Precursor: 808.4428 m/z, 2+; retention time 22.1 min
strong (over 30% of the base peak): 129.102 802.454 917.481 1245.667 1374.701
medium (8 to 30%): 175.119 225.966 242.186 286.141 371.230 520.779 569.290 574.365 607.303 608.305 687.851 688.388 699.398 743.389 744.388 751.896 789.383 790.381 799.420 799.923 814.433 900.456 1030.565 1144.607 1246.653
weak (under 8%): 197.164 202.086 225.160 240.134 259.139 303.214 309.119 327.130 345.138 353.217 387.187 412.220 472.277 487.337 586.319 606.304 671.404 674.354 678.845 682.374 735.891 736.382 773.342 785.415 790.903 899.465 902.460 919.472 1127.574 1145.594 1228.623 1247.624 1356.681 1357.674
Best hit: LKETNLN[Deamidated]NNSALRK - secure, 99%
Modified residues: deamidation on N7; Monoisotopic mass: 1614.8689 Da; Intensity explained: 68%; Bonds covered: 10 of 13; From protein: Lysyl oxidase family protein (OGH68_17655, A0ABY6IB94); Protein positions: 540-553; Residues the ladder does not order: A11-L12, R13-K14
Fragment ions:
129.102: y1-H2O
225.160: b2-NH3
242.186: b2
303.214: y2
327.130: int. ETN-H2O
345.138: int. ETN
353.217: b3-H2O
371.230: b3
472.277: b4
487.337: y4
569.290: b5-NH3
574.365: y5
586.319: b5
671.404: a6
678.845: y12-H2O++
682.374: b6-NH3
687.851: y12++
699.398: b6
743.389: y13-NH3++
751.896: y13++
799.923: precursor-NH3++
802.454: y7
814.433: b7
899.465: y8-H2O
900.456: y8-NH3
917.481: y8
1030.565: y9
1127.574: y10-NH3
1144.607: y10
1228.623: y11-NH3
1245.667: y11
1356.681: y12-H2O
1357.674: y12-NH3
1374.701: y12

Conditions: Organism: Streptomyces peucetius subsp. caesius. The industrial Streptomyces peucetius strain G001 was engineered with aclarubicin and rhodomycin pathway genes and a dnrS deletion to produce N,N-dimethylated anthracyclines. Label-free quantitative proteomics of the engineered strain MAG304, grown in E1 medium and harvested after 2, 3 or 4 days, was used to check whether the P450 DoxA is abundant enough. Digested with trypsin. These are HCD spectra acquired on Q Exactive HF.